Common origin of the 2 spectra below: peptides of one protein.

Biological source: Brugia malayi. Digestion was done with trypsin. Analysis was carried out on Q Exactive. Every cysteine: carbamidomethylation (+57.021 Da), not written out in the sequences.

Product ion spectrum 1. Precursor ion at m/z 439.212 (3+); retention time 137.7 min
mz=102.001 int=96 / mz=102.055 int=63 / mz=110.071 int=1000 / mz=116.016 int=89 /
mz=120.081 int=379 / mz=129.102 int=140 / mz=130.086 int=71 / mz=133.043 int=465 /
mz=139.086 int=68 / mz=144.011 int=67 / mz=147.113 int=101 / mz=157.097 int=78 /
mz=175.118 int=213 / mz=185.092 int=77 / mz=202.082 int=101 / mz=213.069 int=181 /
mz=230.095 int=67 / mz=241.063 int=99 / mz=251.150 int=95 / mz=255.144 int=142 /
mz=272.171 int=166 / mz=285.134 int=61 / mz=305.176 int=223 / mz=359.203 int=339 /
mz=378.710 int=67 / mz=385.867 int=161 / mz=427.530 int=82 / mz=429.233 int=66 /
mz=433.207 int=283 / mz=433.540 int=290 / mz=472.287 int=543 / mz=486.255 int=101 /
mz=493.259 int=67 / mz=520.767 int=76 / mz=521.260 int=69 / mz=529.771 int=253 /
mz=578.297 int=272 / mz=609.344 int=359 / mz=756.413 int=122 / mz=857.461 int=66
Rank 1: CPSNTFHLSPR (0.99)
Peak annotations: 110.07: Imm-H, 472.29: y4, 133.04: a1, 120.08: Imm-F, 609.34: y5, 359.20: y3, 433.54: precursor-H2O^3+ M+1, 433.21: precursor-H2O^3+, 578.30: y10^2+, 529.77: y9^2+, 305.18: y5^2+, 175.12: y1, 272.17: y2, 385.87: y10^3+, 255.14: y2-NH3, 756.41: y6, 202.08: int SN, 486.26: y8^2+, 251.15: int HL, 157.10: int PS-CO, 185.09: int PS, 520.77: y9-H2O^2+, 521.26: y9-NH3^2+, 230.10: a2, 378.71: y6^2+, 857.46: y7, 429.23: y7^2+, 285.13: int FH

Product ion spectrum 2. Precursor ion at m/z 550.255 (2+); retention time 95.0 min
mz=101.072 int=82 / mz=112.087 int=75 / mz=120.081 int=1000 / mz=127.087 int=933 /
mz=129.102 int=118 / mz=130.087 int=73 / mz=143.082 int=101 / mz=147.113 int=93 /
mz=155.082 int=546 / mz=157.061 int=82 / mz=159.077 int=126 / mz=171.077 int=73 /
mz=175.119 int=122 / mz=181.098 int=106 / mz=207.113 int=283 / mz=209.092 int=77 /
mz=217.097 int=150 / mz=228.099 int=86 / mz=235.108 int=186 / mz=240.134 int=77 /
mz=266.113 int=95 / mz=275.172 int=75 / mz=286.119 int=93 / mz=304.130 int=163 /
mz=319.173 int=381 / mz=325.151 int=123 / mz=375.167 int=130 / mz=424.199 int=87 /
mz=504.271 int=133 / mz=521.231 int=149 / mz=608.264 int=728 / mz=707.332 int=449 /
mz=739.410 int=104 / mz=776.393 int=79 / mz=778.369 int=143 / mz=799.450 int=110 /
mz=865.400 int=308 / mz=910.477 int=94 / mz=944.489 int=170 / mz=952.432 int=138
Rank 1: FSSAVSSDSGR (0.99)
Peak annotations: 120.08: Imm-F, 608.26: y6, 707.33: y7, 319.17: y3, 865.40: y9, 207.11: a2, 235.11: b2, 304.13: b3-H2O, 217.10: b2-H2O, 521.23: y5, 778.37: y8, 952.43: y10, 375.17: b4-H2O, 159.08: int SA, 175.12: y1, 424.20: y9-H2O^2+, 112.09: Imm-R-NH3

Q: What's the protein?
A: UNC-52/Perlecan, putative (Bm8494, A0A4E9FES7).